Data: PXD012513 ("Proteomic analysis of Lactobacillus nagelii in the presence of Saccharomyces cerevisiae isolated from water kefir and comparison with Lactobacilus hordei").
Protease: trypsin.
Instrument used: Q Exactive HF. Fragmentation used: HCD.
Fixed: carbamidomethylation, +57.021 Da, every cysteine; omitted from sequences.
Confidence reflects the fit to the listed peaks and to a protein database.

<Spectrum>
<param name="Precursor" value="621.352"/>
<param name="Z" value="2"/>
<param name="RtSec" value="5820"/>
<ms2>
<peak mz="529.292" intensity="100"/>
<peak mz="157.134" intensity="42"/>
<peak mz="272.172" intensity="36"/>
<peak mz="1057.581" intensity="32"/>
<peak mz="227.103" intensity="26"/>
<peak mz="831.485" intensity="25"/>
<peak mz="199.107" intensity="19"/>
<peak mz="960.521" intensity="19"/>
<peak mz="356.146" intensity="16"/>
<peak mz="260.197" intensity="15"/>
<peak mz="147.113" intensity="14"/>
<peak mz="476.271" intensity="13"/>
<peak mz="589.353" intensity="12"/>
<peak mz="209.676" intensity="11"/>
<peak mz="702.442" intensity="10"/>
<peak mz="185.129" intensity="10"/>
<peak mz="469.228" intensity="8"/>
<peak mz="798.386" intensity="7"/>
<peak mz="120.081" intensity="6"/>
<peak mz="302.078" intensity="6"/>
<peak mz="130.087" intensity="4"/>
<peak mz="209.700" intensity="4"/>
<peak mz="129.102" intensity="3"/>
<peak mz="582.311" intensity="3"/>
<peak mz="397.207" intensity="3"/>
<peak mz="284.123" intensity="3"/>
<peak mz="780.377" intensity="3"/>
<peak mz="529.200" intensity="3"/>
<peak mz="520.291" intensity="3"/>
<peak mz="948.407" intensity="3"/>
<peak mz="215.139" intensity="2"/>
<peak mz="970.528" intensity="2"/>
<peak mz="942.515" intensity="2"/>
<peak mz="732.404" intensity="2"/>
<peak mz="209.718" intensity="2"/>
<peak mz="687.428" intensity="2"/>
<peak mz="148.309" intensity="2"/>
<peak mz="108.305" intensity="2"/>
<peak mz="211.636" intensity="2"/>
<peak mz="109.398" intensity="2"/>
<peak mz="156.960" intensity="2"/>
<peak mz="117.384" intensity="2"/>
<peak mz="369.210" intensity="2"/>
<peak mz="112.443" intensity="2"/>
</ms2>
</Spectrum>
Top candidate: AIPEELLSEIK (confidence 99%)
Mods: none
Chemical formula: C56H96N12O19
Theoretical neutral mass: 1240.6915 Da
Intensity explained: 77%
Bond coverage: 8 of 10
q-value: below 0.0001
Source protein: 3-oxoacyl-[acyl-carrier-protein] reductase (BSQ49_03610, A0A3Q8CLK0)
Protein's organism: Liquorilactobacillus hordei
Neutral mass: 1240.689 Da
Peak assignments:
y(1)-H2O: 129.102
y(1)-NH3: 130.087
y(1): 147.113
a(2): 157.134
b(2): 185.129
PE-CO internal: 199.107
PE internal: 227.103
y(2): 260.197
PEE internal: 356.146
IPEE internal: 469.228
y(4): 476.271
y(9)-H2O++: 520.291
y(9)++: 529.292
PEELL internal: 582.311
y(5): 589.353
y(6): 702.442
y(7): 831.485
y(8)-H2O: 942.515
y(8): 960.521
y(9): 1057.581